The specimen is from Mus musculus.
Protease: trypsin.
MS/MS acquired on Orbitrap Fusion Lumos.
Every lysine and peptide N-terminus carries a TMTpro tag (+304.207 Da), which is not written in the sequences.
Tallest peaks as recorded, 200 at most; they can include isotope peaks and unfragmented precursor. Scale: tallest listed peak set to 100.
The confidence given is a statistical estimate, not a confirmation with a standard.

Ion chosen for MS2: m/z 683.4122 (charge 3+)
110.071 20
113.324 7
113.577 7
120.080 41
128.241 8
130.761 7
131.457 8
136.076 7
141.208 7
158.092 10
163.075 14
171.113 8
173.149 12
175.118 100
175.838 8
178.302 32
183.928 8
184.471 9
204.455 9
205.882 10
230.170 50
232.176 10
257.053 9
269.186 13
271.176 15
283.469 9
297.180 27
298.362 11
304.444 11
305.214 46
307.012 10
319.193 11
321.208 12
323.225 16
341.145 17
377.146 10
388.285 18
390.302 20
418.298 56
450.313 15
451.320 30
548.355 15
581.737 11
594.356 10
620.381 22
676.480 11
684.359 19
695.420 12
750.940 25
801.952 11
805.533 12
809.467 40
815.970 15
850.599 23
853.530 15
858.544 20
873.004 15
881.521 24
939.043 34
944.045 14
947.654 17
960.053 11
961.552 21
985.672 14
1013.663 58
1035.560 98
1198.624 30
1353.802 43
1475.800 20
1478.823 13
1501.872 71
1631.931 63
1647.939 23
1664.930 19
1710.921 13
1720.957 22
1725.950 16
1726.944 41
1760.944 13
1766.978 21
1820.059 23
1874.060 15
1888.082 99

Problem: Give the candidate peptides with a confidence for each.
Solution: IKYPENFFLLR (99%)

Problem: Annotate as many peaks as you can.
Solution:
ion	m/z
F immonium	120.080
Y immonium	136.076
y1-NH3	158.092
y1	175.118
y2-NH3	271.176
cleaved tag	305.214
int(PEN)	341.145
a1	390.302
b1	418.298
y4	548.355
b5²⁺	620.381
y5	695.420
b7²⁺	750.940
y6	809.467
y10²⁺	815.970
b2	850.599
a3	985.672
b3	1013.663
y8	1035.560
y9	1198.624
b6	1353.802
b8	1647.939

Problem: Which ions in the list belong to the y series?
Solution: y1, y4, y5, y6, y8, y9 and y10.

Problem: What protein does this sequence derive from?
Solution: Serine/threonine-protein phosphatase PP1-beta catalytic subunit (Ppp1cb, P62141), residues 111 to 121; it is shared, with other genes numbering 1.